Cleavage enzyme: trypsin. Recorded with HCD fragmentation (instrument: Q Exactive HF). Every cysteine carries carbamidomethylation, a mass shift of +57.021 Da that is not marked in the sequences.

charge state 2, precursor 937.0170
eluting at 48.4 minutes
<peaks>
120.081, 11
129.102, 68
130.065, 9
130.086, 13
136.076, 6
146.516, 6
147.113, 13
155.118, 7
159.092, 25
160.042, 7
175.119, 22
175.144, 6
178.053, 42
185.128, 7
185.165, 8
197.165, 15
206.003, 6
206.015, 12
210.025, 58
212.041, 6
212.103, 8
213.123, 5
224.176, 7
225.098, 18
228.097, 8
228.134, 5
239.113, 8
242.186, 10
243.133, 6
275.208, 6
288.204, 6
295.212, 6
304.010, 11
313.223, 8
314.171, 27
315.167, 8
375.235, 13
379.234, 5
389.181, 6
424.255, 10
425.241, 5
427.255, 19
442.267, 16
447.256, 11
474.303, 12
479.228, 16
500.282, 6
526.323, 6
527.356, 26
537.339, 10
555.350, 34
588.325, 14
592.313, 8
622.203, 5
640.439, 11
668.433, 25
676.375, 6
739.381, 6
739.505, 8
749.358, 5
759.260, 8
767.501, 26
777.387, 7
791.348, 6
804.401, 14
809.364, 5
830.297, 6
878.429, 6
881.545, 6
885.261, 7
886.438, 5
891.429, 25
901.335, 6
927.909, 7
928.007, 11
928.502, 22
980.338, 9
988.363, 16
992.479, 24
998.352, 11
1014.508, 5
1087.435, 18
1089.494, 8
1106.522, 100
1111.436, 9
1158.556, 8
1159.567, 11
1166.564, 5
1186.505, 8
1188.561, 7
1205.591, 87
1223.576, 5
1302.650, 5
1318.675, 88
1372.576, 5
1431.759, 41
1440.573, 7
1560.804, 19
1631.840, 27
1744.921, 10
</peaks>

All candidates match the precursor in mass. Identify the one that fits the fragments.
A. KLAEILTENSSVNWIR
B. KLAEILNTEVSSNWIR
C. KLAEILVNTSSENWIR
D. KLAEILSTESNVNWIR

Option: C; peptide: KLAEILVNTSSENWIR. How many b and y ions does each candidate match? 14 for A, 14 for B, 20 for C and 14 for D.

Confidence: 0.99
Peak assignments: y1 175.119 | y2 288.204 | y4 588.325 | y6 804.401 | y7 891.429 | y8 992.479 | y9 1106.522 | y10 1205.591 | y11 1318.675 | y12 1431.759 | y13 1560.804 | y14 1631.840 | y15 1744.921 | b2 242.186 | b3 313.223 | b4 442.267 | b5 555.350 | b6 668.433 | b7 767.501 | b8 881.545 | y9-NH3 1089.494 | y10-NH3 1188.561 | b2-H2O 224.176 | b3-H2O 295.212 | b4-H2O 424.255 | b4-NH3 425.241 | b5-H2O 537.339 | a5 527.356 | a6 640.439 | a7 739.505 | prec-H2O++ 928.007 | prec-NH3++ 928.502 | internal LA 185.128 | internal EI 243.133 | internal LAE 314.171 | internal VNT 315.167 | internal LAEI 427.255 | imm(W) 159.092